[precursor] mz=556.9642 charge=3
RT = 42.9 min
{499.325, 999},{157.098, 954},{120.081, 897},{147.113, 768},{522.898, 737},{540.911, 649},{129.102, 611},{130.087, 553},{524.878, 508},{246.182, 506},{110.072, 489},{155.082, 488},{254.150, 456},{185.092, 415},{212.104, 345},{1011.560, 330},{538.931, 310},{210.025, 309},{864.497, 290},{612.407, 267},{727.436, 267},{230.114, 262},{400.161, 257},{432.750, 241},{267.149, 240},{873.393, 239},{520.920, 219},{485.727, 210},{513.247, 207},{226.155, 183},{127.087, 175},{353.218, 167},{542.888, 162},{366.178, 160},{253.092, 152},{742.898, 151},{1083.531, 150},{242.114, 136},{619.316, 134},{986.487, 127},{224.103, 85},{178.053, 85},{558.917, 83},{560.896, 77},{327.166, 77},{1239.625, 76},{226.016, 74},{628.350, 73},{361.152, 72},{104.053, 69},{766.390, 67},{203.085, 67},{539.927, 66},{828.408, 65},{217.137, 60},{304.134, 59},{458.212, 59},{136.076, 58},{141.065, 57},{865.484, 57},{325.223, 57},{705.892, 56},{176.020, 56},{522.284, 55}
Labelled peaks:
499.325  y5
157.098  a2
120.081  F immonium
147.113  y1
129.102  y1-18
130.087  y1-17
246.182  y2
110.072  H immonium
155.082  int. PG
254.150  int. PGV
185.092  b2
212.104  int. GTA-18
1011.560  y9
864.497  y8
612.407  y6
727.436  y7
230.114  int. GTA
400.161  int. FHD
432.750  y8(2+)
513.247  int. IFHD
127.087  int. PG-28
353.218  int. PGVV
366.178  int. HDI
253.092  int. HD
742.898  y14(2+)
242.114  b3
224.103  b3-18
327.166  int. PGTA
628.350  y11(2+)
361.152  int. GTAM
104.053  M immonium
203.085  int. AM
304.134  int. TAM
Assignment: SPGTAMIFHDIPGVVK, secure
PTMs: none | Theoretical neutral mass: 1667.8705 Da | Mass error: +0.2 ppm | Cleavages seen: 10 of 15 | Species: Homo sapiens

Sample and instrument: The sample material stems from Homo sapiens. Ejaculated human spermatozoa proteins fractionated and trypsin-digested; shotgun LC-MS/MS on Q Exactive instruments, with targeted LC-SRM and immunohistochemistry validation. Cleavage enzyme: trypsin. The data were collected using HCD fragmentation.